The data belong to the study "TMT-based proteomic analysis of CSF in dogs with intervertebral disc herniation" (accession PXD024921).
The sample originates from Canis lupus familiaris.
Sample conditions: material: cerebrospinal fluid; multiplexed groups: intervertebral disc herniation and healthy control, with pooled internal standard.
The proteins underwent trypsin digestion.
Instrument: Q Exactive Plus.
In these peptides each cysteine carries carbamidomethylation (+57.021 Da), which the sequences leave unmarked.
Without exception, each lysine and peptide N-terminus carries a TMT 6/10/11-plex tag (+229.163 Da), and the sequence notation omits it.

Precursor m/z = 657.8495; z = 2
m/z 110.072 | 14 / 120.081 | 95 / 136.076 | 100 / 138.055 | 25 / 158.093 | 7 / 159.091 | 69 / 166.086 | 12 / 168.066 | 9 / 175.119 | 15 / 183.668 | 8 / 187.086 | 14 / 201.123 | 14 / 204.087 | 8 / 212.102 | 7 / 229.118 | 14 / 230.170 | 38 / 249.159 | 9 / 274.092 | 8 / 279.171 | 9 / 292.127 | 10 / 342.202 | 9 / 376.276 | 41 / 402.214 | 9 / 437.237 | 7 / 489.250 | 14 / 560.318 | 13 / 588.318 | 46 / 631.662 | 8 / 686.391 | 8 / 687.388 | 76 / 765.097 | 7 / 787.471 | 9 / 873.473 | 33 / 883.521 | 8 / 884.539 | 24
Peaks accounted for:
| m/z | ion |
|---|---|
| 120.081 | imm F |
| 136.076 | imm Y |
| 159.091 | imm W |
| 166.086 | y1+ |
| 230.170 | whole tag |
| 279.171 | y2+ |
| 402.214 | b2+ |
| 489.250 | b3+ |
| 588.318 | b4+ |
| 687.388 | b5+ |
| 873.473 | b6+ |
First choice: GDSVVWYLF, secure, 99%
Elemental formula: C62[13C]4H92N11[15N]O16
Monoisotopic mass: 1313.6859 Da
Bond coverage: 7 of 8
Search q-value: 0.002
Neutral mass: 1313.684 Da
Order taken from the database: G1-D2